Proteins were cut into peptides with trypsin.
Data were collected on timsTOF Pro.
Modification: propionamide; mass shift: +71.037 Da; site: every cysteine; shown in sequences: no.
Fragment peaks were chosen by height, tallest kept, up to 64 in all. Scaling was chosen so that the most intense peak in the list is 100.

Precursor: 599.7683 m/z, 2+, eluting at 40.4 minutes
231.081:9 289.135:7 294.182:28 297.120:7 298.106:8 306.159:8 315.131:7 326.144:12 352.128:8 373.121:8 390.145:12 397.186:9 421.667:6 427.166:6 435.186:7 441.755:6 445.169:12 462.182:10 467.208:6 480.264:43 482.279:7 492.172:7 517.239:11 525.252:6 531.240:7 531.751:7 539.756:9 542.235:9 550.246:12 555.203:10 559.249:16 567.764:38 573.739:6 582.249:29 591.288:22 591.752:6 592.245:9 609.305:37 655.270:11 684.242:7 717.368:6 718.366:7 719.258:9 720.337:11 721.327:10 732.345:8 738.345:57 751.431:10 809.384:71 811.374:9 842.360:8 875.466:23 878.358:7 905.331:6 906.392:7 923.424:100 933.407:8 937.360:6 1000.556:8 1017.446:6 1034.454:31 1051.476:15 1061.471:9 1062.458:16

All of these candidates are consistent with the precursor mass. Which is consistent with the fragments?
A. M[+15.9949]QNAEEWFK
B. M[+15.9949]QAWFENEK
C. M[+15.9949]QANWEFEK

It is A, M[+15.9949]QNAEEWFK. The matched b and y ions number 10 for A, 2 for B and 3 for C.

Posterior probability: 99%
Peaks accounted for:
y2+: 294.182
y3+: 480.264
y4+: 609.305
y5+: 738.345
y6+: 809.384
y7+: 923.424
y8+: 1051.476
b3+: 390.145
b6+: 719.258
b7+: 905.331
y4-H2O+: 591.288
y5-H2O+: 720.337
y5-NH3+: 721.327
y7-NH3+: 906.392
y8-NH3+: 1034.454
y8-H2O++: 517.239
b3-CH4SO+: 326.144
b3-NH3+: 373.121
b4-CH4SO+: 397.186
b6-CH4SO+: 655.270
precursor-CH4SO++: 567.764
internal-NAE-H2O: 297.120
internal-NAE: 315.131
internal-EEW: 445.169